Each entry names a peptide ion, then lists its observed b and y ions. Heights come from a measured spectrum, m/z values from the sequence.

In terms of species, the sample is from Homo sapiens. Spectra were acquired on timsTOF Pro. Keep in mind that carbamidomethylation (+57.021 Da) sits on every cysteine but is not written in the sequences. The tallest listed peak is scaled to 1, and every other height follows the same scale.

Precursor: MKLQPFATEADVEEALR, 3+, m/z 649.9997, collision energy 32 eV
[309.166]=0.44 = y5^2+
[359.240]=0.54 = y3
[488.283]=0.29 = y4
[501.285]=0.42 = b4
[617.325]=0.88 = y5
[716.394]=0.36 = y6
[724.357]=0.59 = y13^2+
[745.407]=0.71 = b6
[788.386]=0.42 = y14^2+
[816.444]=0.59 = b7
[831.421]=1.00 = y7
[902.458]=0.54 = y8
[917.491]=0.44 = b8
[1117.571]=0.30 = b10
[1132.548]=0.28 = y10

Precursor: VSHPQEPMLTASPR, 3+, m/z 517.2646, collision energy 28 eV
[211.113]=0.05 = b4^2+
[324.167]=0.38 = b3
[388.190]=0.31 = b7^2+
[430.241]=0.64 = y4
[531.289]=1.00 = y5
[549.278]=0.17 = b5
[644.373]=0.29 = y6
[678.321]=0.52 = b6
[775.373]=0.42 = b7
[775.413]=0.11 = y7
[906.414]=0.27 = b8

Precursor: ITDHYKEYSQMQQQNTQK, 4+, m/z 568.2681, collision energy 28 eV
[437.723]=0.82 = y7^2+
[490.262]=0.50 = y4
[525.748]=1.00 = b8^2+
[618.321]=0.46 = y5
[630.288]=0.68 = b5
[692.320]=0.82 = y11^2+
[746.379]=0.73 = y6
[762.843]=0.62 = b12^2+
[874.438]=0.09 = y7
[887.426]=0.23 = b7
[890.902]=0.46 = b14^2+
[998.447]=0.43 = b16^2+

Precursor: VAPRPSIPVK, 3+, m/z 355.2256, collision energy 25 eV
[343.234]=0.60 = y3
[447.282]=0.20 = y8^2+
[521.319]=0.65 = b5
[608.352]=0.82 = b6
[640.403]=0.43 = y6
[721.436]=0.56 = b7
[818.488]=1.00 = b8

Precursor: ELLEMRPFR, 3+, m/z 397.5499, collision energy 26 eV
[322.187]=0.81 = y2
[353.694]=1.00 = y5^2+
[418.216]=0.77 = y6^2+
[419.240]=0.66 = y3
[474.758]=0.60 = y7^2+
[531.300]=0.21 = y8^2+
[706.382]=0.51 = y5